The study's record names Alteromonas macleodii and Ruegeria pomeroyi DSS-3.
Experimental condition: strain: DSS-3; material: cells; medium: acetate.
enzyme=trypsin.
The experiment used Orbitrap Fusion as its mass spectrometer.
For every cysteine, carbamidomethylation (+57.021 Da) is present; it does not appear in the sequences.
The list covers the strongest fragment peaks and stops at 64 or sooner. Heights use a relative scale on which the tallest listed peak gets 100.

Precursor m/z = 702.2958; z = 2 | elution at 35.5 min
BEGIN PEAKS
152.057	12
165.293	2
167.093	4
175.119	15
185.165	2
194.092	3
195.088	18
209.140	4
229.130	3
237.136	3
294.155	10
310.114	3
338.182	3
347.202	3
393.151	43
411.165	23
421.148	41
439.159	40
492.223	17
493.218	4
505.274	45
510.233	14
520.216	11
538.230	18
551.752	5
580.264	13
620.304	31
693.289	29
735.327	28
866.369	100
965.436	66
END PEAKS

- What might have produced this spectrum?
  EDGHVMDDGTTAR (99%)

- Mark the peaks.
  internal-GH-CO: 167.093
y1: 175.119
internal-GH: 195.088
internal-HV-CO: 209.140
y2-NH3: 229.130
internal-HV: 237.136
internal-GHV: 294.155
internal-DGH: 310.114
y3: 347.202
a4: 411.165
b4-H2O: 421.148
b4: 439.159
y5: 505.274
a5: 510.233
b5-H2O: 520.216
b5: 538.230
y10 2+: 551.752
y11 2+: 580.264
y6: 620.304
parent-H2O 2+: 693.289
y7: 735.327
y8: 866.369
y9: 965.436

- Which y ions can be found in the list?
  y1, y3, y5, y6, y7, y8, y9, y10 and y11.

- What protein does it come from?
  Sarcosine oxidase, alpha subunit family (SPO1746, Q5LSM1, Ruegeria pomeroyi), residues 685 to 697.

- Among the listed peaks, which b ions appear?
  b4 and b5.